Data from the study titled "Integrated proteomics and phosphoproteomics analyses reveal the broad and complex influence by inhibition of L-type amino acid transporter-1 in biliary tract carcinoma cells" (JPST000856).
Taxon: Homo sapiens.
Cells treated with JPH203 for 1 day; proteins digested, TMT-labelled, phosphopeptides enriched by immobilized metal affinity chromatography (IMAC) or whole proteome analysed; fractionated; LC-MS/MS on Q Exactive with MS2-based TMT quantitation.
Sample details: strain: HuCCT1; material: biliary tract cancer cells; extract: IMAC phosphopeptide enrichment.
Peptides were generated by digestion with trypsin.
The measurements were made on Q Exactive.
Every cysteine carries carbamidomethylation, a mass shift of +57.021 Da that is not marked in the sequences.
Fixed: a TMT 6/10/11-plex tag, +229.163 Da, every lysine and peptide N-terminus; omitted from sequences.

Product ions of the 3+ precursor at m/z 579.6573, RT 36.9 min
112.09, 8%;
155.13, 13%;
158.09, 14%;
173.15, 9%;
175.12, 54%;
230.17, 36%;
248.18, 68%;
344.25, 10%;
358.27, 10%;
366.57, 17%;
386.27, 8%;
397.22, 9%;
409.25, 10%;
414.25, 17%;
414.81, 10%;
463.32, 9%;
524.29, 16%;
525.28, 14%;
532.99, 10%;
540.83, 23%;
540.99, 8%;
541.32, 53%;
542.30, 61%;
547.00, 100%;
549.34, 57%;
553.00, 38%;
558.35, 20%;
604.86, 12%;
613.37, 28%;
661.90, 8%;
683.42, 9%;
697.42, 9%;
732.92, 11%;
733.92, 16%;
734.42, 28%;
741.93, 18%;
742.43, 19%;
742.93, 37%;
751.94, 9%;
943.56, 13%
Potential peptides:
- RKLS(ph)GDQPAAR - 99%
Molecular formula: C65[13C]8H128N21[15N]2O23P
Monoisotopic mass: 1735.9500 Da
Mass error: +0.0 ppm
Explained intensity: 49%
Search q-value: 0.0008
Protein: Treacle protein (TCOF1, Q13428)
Residues: 1347-1357
Observed mass: 1735.950 Da
What each peak is: 112.09 -> immonium R-NH3 | 158.09 -> y1-NH3 | 175.12 -> y1 | 230.17 -> whole tag | 358.27 -> a1 | 386.27 -> b1 | 397.22 -> y4-NH3 | 414.25 -> y4 | 463.32 -> b4-H3PO4²⁺ | 525.28 -> y5-NH3 | 542.30 -> y5 | 547.00 -> parent-H3PO4³⁺ | 549.34 -> b6-H3PO4²⁺ | 613.37 -> b7-H3PO4²⁺ | 661.90 -> b8-H3PO4²⁺ | 697.42 -> b9-H3PO4²⁺ | 732.92 -> b10-H3PO4²⁺